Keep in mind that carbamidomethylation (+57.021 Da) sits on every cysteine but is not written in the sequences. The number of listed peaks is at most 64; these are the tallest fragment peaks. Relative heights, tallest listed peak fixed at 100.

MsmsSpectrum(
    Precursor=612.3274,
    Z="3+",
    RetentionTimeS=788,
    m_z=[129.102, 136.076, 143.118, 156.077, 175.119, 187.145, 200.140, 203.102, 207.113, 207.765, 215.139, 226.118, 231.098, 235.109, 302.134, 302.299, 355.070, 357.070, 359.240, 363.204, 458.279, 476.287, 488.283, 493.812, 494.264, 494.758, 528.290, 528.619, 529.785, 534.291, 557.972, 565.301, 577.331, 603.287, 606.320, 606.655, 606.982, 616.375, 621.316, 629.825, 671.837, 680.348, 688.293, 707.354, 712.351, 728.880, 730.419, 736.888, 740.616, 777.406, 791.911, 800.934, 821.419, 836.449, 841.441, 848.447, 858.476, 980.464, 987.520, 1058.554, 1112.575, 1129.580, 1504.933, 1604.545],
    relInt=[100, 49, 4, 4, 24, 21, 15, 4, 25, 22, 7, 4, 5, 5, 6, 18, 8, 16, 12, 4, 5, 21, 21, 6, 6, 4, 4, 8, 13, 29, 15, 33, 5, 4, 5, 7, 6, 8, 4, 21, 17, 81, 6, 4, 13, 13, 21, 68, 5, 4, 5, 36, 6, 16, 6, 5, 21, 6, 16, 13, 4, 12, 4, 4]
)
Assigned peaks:
- imm(Y), 136.076
- y1, 175.119
- LT-CO internal, 187.145
- AK internal, 200.140
- TE-CO internal, 203.102
- a2, 207.113
- LT internal, 215.139
- TE internal, 231.098
- b2, 235.109
- TEA internal, 302.134
- y3, 359.240
- b3, 363.204
- b4-H2O, 458.279
- b4, 476.287
- y4, 488.283
- y8(2+), 494.264
- y9(2+), 529.785
- y14(3+), 534.291
- y15(3+), 557.972
- y10(2+), 565.301
- b5, 577.331
- precursor-H2O(3+), 606.320
- precursor-NH3(3+), 606.655
- y5, 616.375
- y11-NH3(2+), 621.316
- y11(2+), 629.825
- y12-NH3(2+), 671.837
- y12(2+), 680.348
- y6, 730.419
- y13(2+), 736.888
- b7, 777.406
- y14(2+), 800.934
- y15(2+), 836.449
- y7-NH3, 841.441
- b8, 848.447
- y7, 858.476
- y8, 987.520
- y9, 1058.554
- y10-NH3, 1112.575
- y10, 1129.580
Top candidate: YAKLTEAAEQNKEAIR
Assignment confidence: 0.99
Mods: none
Calculated monoisotopic mass: 1833.9585 Da
Error: +1.0 ppm
Intensity explained: 72%
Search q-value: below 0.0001
Observed mass: 1833.960 Da

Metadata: The sample under study is from Homo sapiens. Sural nerve biopsies from patients with chronic inflammatory demyelinating polyneuropathy (CIDP) were profiled for complement involvement using label-free proteomics. CIDP nerves were compared with non-diseased control nerves. The sample: material: sural nerve. enzyme=trypsin. The mass spectrometer used was Q Exactive HF, with HCD as the fragmentation method.